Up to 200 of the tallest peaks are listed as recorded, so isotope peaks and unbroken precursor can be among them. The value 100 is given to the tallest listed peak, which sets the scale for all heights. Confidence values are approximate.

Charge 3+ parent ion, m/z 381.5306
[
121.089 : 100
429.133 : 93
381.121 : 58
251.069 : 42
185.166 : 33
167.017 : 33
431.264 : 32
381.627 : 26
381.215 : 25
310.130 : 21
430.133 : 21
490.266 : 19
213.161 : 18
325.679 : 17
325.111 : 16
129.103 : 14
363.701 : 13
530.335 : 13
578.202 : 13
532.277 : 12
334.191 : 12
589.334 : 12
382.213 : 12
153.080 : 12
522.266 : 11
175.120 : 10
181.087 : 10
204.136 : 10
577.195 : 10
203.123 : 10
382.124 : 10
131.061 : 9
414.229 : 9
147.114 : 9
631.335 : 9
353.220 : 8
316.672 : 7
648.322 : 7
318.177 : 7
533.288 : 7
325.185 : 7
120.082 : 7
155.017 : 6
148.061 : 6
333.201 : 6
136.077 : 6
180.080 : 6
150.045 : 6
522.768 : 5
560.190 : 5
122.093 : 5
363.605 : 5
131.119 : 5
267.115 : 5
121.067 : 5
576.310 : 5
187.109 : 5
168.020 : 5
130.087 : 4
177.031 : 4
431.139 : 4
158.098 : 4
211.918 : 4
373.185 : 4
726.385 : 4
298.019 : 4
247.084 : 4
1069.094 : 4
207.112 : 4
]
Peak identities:
m/z 175.120: y1
m/z 490.266: y4
m/z 589.334: y5
m/z 363.701: y6 2+
m/z 414.229: y7 2+
m/z 522.266: y9 2+
m/z 187.109: b2
m/z 522.768: y9 2+ 13C
Likeliest peptide: VSETHVSVER
Est. probability: 90%
Lower-ranked matches: none in contention
Modified residues: none | Calculated mass: 1141.5728 Da | Mass error: -2.4 ppm | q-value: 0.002 | Order taken from the database: S7-E9

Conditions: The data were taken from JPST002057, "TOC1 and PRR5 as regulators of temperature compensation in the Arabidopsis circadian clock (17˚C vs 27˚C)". The analysed material came from Arabidopsis thaliana. Protein digestion was performed with trypsin. Which instrument and fragmentation? Orbitrap Exploris 480 and HCD.